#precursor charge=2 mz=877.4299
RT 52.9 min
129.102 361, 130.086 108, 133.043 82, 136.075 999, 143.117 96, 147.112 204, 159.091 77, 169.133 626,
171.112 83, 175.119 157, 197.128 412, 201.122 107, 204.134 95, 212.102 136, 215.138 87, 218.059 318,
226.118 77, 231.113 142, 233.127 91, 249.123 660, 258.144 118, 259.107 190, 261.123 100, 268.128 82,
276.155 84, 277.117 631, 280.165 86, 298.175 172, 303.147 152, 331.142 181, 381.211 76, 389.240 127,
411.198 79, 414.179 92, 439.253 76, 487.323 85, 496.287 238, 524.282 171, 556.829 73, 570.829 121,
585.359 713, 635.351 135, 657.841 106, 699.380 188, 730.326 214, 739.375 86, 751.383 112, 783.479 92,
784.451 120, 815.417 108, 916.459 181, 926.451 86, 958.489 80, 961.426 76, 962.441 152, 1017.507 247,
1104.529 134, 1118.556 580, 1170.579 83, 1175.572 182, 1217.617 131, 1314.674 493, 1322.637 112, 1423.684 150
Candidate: EFYPVTTTDDPVLEK, very strong
Elemental formula: C80H120N16O28; Calculated mass: 1752.8458 Da; Bond coverage: 11 of 14; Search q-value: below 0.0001; Protein: Eukaryotic translation initiation factor 3 subunit D (PTTT1_LOCUS9640, A0A8J9S1W0); Position in protein: 68-82; Taxon: Phaeodactylum tricornutum; Observed mass: 1752.845 Da; Stretches of unproven order: E1-F2, P11-V12
Annotation:
y1-H2O 129.102
y1-NH3 130.086
Imm-Y 136.075
y1 147.112
internal PV-CO 169.133
internal PV 197.128
internal VT 201.122
internal YP-CO 233.127
a2 249.123
y2-H2O 258.144
b2-H2O 259.107
internal YP 261.123
y2 276.155
b2 277.117
internal PVT-H2O 280.165
internal PVT 298.175
y3 389.240
internal PVLE 439.253
y5 585.359
y12++ 657.841
y13++ 739.375
y7 815.417
y8 916.459
y9 1017.507
y10 1118.556
y11 1217.617
y12 1314.674

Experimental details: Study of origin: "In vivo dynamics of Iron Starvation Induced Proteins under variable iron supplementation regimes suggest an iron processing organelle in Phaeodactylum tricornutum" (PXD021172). The specimen is from Phaeodactylum tricornutum. Experimental condition: material: cells. Protease used: trypsin. Instrument | Q Exactive Plus.